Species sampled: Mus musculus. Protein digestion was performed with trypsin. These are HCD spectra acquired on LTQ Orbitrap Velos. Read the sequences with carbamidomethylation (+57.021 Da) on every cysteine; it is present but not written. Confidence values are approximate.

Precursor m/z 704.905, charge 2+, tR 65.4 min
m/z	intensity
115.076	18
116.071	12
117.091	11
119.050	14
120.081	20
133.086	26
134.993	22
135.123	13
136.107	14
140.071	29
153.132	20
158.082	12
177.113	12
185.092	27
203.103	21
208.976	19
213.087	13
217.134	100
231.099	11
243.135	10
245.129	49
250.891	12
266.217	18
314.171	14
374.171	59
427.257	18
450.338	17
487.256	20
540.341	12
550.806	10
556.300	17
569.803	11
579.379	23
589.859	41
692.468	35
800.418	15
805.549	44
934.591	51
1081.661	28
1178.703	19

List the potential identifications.
1. ETPFELIEALLK[Label:13C(6)] (99%)

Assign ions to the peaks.
immonium F = 120.081; y1-H2O = 135.123; y1-NH3 = 136.107; y1 = 153.132; a2 = 203.103; b2-H2O = 213.087; int. PF-CO = 217.134; b2 = 231.099; int. EL = 243.135; int. PF = 245.129; y2 = 266.217; int. IEA = 314.171; int. PFE = 374.171; int. LIEA = 427.257; y4 = 450.338; int. PFEL = 487.256; y5 = 579.379; y10 2+ = 589.859; y6 = 692.468; y7 = 805.549; y8 = 934.591; y9 = 1081.661; y10 = 1178.703

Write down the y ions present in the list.
y1, y2, y4, y5, y6, y7, y8, y9 and y10.

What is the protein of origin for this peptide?
ATP-dependent RNA helicase A (Dhx9, O70133), residues 633 to 644.

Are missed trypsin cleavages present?
Missed sites: 0.